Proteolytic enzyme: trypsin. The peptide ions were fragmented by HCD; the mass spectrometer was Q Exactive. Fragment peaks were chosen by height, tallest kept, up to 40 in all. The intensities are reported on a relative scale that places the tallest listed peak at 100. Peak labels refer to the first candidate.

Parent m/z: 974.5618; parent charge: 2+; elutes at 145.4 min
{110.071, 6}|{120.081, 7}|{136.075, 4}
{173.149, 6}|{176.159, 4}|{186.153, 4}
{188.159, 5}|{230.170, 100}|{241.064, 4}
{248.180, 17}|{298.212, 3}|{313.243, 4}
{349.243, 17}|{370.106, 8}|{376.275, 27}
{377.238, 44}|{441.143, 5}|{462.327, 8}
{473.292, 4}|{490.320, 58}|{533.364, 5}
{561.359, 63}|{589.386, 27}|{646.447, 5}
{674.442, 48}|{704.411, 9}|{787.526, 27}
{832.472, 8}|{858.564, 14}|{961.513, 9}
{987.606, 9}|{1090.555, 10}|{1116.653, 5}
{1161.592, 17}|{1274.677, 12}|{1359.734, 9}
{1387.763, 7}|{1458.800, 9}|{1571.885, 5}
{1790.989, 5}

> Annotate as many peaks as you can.
- 120.08: Imm-F
- 230.17: tag ion
- 298.21: int. LAL
- 349.24: a1
- 376.28: y1
- 377.24: b1
- 462.33: a2
- 473.29: y2-NH3
- 490.32: b2
- 533.36: a3
- 561.36: b3
- 589.39: y3
- 646.45: a4
- 674.44: b4
- 704.41: y4
- 787.53: b5
- 832.47: y5
- 858.56: b6
- 961.51: y6
- 987.61: b7
- 1090.56: y7
- 1116.65: b8
- 1161.59: y8
- 1274.68: y9
- 1359.73: b10
- 1387.76: y10
- 1458.80: b11
- 1571.89: y12

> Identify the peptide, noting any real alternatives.
(tmt)-FLALLAEEQDVNK(tmt)
ID confidence: firm
Competing matches: none in contention

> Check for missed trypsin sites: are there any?
Zero missed sites.